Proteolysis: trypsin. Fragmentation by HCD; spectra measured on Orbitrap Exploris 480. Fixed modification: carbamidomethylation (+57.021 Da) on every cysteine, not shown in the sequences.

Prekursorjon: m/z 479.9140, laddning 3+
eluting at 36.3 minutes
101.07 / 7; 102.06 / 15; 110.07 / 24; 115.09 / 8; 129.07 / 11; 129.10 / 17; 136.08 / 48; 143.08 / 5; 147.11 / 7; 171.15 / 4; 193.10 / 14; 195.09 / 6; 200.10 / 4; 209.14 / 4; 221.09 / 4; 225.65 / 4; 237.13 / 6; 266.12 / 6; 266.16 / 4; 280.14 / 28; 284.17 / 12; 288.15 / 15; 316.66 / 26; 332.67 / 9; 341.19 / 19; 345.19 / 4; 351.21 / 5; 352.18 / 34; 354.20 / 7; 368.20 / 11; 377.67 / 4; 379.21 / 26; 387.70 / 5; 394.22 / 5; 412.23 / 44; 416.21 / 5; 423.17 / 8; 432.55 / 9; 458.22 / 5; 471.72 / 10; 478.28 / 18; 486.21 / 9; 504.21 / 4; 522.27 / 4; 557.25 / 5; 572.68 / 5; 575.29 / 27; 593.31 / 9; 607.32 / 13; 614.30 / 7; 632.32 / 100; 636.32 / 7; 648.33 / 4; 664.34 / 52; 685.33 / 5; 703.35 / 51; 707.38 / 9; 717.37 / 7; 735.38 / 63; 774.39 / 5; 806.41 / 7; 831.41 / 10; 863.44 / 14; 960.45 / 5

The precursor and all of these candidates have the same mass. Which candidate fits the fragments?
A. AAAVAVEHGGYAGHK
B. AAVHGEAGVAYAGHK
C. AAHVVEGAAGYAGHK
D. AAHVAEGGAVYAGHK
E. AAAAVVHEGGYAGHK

Answer: C

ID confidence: 99%
Assigned peaks: internal GA-CO (101.07), imm(E) (102.06), imm(H) (110.07), a(2) (115.09), internal GA (129.07), y(1)-H2O (129.10), imm(Y) (136.08), b(2) (143.08), y(1) (147.11), internal GY-CO (193.10), internal GH (195.09), internal GAA (200.10), internal HV-CO (209.14), internal GY (221.09), internal HV (237.13), internal AGH (266.12), y(2)-H2O (266.16), b(3) (280.14), y(2) (284.17), y(5)²⁺ (288.15), y(6)²⁺ (316.66), b(7)²⁺ (332.67), y(3) (341.19), a(4) (351.21), y(7)²⁺ (352.18), b(8)²⁺ (368.20), b(4) (379.21), y(8)²⁺ (387.70), y(4)-H2O (394.22), y(4) (412.23), y(9)²⁺ (416.21), y(13)³⁺ (432.55), b(5) (478.28), y(5) (575.29), b(6) (607.32), y(6) (632.32), y(13)²⁺ (648.33), b(7) (664.34), y(7) (703.35), a(8) (707.38), b(8)-H2O (717.37), b(8) (735.38), y(8) (774.39), b(9) (806.41), y(9) (831.41), b(10) (863.44), y(10) (960.45)